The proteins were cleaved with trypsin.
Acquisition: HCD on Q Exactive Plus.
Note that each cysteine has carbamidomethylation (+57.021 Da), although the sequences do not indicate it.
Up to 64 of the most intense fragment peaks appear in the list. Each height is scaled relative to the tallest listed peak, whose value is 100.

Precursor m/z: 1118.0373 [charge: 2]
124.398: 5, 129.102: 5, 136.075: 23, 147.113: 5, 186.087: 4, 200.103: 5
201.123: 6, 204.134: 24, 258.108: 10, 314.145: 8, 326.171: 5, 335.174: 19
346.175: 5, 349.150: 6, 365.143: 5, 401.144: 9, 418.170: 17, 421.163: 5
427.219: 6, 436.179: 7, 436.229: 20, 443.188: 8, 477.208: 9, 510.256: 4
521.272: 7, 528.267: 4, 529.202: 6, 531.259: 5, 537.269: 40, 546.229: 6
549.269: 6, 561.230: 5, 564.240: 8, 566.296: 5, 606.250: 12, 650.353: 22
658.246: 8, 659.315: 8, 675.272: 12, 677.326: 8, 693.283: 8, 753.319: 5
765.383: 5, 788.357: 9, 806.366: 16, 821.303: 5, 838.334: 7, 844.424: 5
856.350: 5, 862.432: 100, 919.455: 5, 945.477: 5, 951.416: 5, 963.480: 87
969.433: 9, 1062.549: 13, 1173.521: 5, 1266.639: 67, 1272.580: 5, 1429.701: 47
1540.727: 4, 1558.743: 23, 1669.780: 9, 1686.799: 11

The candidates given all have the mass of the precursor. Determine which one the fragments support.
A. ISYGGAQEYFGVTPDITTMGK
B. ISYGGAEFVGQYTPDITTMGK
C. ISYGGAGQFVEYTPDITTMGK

A

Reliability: 0.99
Peak assignments:
y(1)-H2O	129.102
immonium Y	136.075
y(1)	147.113
internal-GGA	186.087
internal-AQ	200.103
b(2)	201.123
y(2)	204.134
internal-QE	258.108
internal-GGAQ	314.145
internal-PDI	326.171
y(3)	335.174
b(3)-H2O	346.175
internal-YGGA	349.150
internal-SYGG	365.143
internal-TPDI	427.219
a(6)	521.272
internal-PDITT	528.267
b(6)-H2O	531.259
y(5)	537.269
b(6)	549.269
y(6)	650.353
b(7)-H2O	659.315
b(7)	677.326
y(7)	765.383
b(8)-H2O	788.357
b(8)	806.366
y(8)-H2O	844.424
y(8)	862.432
y(9)-H2O	945.477
b(9)-H2O	951.416
y(9)	963.480
b(9)	969.433
y(10)	1062.549
b(11)	1173.521
y(12)	1266.639
b(12)	1272.580
y(13)	1429.701
y(14)-H2O	1540.727
y(14)	1558.743
y(15)-NH3	1669.780
y(15)	1686.799